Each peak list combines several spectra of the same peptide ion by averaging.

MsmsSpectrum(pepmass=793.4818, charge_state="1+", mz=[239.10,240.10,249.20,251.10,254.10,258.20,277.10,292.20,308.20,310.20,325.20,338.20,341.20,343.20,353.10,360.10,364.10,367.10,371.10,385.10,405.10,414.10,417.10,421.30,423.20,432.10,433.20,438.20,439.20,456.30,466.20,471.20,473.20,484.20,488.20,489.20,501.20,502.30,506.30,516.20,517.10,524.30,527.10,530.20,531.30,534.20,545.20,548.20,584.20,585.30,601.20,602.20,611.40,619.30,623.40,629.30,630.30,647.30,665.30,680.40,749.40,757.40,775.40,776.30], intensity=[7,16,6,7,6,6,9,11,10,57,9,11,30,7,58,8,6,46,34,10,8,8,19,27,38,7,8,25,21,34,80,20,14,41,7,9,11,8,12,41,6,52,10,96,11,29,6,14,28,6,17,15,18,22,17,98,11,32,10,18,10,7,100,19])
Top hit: IGVTIYK
Confidence in the match: 0.99
Other candidates: none
Formula: C38H64N8O10 | Theoretical neutral mass: 792.4745 Da | Intensity explained: 50% | Bonds covered: 6 of 6 | Protein match: D-galactose/methyl-galactoside binding periplasmic protein MglB (mglB, P0AEE5) | Taxon: Escherichia coli | Order not fixed by the main ion series: none
Assignments: 292.20 y2-H2O | 310.20 y2 | 353.10 b4-H2O | 371.10 b4 | 405.10 y3-H2O | 423.20 y3 | 456.30 a5 | 466.20 b5-H2O | 484.20 b5 | 506.30 y4-H2O | 524.30 y4 | 619.30 a6 | 623.40 y5 | 629.30 b6-H2O | 630.30 b6-H2O iso1 | 647.30 b6 | 680.40 y6 | 775.40 precursor-H2O

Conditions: Organism(s): Escherichia coli. Fragmentation: CID. Fragment masses are of low resolution, good to about 0.5 m/z.